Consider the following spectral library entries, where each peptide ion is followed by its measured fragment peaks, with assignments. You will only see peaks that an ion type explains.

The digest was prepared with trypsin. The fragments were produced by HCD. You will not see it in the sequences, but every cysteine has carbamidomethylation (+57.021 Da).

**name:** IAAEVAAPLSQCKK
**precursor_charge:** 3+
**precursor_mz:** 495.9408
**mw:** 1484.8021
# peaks
m/z=129.102; relInt=19; annotation=y1-H2O | m/z=143.081; relInt=15; annotation=internal-AA | m/z=147.113; relInt=11; annotation=y1 | m/z=157.134; relInt=50; annotation=a2
m/z=171.113; relInt=11; annotation=internal-VA | m/z=173.092; relInt=11; annotation=internal-AE-CO | m/z=183.112; relInt=9; annotation=internal-LS-H2O | m/z=185.128; relInt=45; annotation=b2
m/z=201.087; relInt=28; annotation=internal-AE | m/z=201.122; relInt=14; annotation=internal-LS | m/z=272.124; relInt=19; annotation=internal-AAE | m/z=300.156; relInt=26; annotation=internal-AEV
m/z=371.191; relInt=18; annotation=internal-AAEV | m/z=430.736; relInt=45; annotation=y7 2+ | m/z=435.238; relInt=8; annotation=y3 | m/z=466.257; relInt=21; annotation=y8 2+
m/z=501.774; relInt=12; annotation=y9 2+ | m/z=551.310; relInt=16; annotation=y10 2+ | m/z=650.327; relInt=27; annotation=y5 | m/z=651.341; relInt=15; annotation=y12 2+
m/z=714.360; relInt=8; annotation=internal-PLSQCK | m/z=860.465; relInt=100; annotation=y7 | m/z=931.511; relInt=25; annotation=y8 | m/z=1002.544; relInt=31; annotation=y9
m/z=1101.605; relInt=8; annotation=y10
Match probability: 99%

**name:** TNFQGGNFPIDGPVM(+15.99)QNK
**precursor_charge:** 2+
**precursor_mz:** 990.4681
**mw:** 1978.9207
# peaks
m/z=120.081; relInt=19; annotation=immonium F | m/z=129.102; relInt=25; annotation=y1-H2O | m/z=147.113; relInt=11; annotation=y1 | m/z=216.098; relInt=42; annotation=b2
m/z=261.158; relInt=11; annotation=y2 | m/z=276.135; relInt=13; annotation=internal-FQ | m/z=363.168; relInt=16; annotation=b3 | m/z=536.252; relInt=17; annotation=y4
m/z=725.396; relInt=25; annotation=y7-CH4SO | m/z=732.376; relInt=13; annotation=y6 | m/z=789.394; relInt=62; annotation=y7 | m/z=849.355; relInt=21; annotation=b8-NH3
m/z=866.386; relInt=14; annotation=b8 | m/z=904.423; relInt=27; annotation=y8 | m/z=1050.558; relInt=38; annotation=y10-CH4SO | m/z=1096.549; relInt=10; annotation=y10-H2O
m/z=1114.557; relInt=100; annotation=y10 | m/z=1261.621; relInt=21; annotation=y11 | m/z=1432.675; relInt=10; annotation=y13 | m/z=1489.706; relInt=17; annotation=y14
Match probability: 99%